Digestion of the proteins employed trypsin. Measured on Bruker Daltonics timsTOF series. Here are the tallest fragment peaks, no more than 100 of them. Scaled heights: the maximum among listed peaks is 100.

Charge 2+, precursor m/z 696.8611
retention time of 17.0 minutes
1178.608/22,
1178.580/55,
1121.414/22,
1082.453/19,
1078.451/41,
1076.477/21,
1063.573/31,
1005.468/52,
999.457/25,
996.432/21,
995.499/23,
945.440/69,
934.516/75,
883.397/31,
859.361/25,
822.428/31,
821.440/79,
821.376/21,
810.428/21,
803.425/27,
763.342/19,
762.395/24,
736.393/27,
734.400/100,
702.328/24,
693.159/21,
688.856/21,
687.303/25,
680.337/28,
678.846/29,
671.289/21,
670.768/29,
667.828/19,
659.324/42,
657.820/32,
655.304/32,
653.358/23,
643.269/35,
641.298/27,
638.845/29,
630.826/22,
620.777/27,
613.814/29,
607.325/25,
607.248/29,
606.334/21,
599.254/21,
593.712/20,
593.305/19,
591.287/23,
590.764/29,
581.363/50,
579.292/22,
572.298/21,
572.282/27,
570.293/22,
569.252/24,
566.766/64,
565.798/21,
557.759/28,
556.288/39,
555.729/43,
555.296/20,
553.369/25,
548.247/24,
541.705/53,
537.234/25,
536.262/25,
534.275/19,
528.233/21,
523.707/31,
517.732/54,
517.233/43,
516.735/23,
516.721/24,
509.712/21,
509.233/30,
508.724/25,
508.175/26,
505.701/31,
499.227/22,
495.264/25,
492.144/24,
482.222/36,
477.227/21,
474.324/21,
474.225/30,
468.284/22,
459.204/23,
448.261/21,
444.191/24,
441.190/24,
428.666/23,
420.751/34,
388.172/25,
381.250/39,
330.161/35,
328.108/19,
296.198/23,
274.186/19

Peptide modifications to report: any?
No modification to report.

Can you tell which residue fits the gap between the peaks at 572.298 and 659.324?
Spacing 87.026 -> serine (S), residue mass 87.032.

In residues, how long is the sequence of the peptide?
It has 13 residues.

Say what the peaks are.
606.334 = y6, 734.400 = y7 +Q, 821.440 = y8 +S, 934.516 = y9 +L, 1063.573 = y10 +E, 1178.580 = y11 +D, 330.161 = b3 +TLD, 459.204 = b4 +E, 572.298 = b5 +L, 659.324 = b6 +S, 945.440 = b9 +QGT, 803.425 = y8-H2O, 441.190 = b4-H2O, 641.298 = b6-H2O

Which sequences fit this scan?
TLDELSQGTTTVK, secure

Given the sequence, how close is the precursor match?
Calculated m/z 696.8645 implies an error of -4.8 ppm.

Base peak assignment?
Ion y7 is the peak at m/z 734.400: the last 7 residues (QGTTTVK), charge 1+.